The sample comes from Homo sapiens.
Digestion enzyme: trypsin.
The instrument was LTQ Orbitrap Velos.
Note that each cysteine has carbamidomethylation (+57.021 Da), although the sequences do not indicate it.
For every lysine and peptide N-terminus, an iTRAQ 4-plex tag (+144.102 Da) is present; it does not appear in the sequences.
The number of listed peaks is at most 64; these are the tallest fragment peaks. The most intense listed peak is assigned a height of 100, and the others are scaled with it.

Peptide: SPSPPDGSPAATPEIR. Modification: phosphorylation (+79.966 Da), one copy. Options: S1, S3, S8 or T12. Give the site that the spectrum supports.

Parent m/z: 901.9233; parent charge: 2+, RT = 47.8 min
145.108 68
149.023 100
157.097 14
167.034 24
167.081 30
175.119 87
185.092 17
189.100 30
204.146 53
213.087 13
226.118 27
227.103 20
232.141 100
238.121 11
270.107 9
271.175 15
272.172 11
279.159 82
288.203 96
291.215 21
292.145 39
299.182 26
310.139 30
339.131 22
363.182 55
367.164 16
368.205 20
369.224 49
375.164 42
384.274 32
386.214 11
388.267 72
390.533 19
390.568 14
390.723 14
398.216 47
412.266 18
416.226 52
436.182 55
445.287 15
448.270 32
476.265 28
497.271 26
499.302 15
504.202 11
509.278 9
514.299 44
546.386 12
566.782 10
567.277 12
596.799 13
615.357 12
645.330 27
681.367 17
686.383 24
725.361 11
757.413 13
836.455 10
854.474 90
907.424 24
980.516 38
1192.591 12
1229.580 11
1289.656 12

Evidence: y6 at 686.383 and y8 at 854.474. Fits S8. Does not fit T12. The ion evidence from b3 at 416.226 and b6 at 725.361 matches a modified S8 and not a modification on S3. Compatible with b1 at 232.141, b3 at 416.226 and b6 at 725.361: S8. Not compatible: S1. SPSPPDGS(+79.97)PAATPEIR, modified at S8.

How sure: high
Annotation: intact tag (145.108), y1 (175.119), a1 (204.146), b1 (232.141), internal-PDG (270.107), y2-NH3 (271.175), y2 (288.203), internal-PPD (310.139), internal-PPDG (367.164), b3-H2O (398.216), b3 (416.226), y4-NH3 (497.271), y4 (514.299), internal-PAATPE (567.277), y12-H3PO4 2+ (596.799), y13-H3PO4 2+ (645.330), y6 (686.383), b6 (725.361), y8 (854.474), y10-H3PO4 (980.516), y12-H3PO4 (1192.591), y13-H3PO4 (1289.656)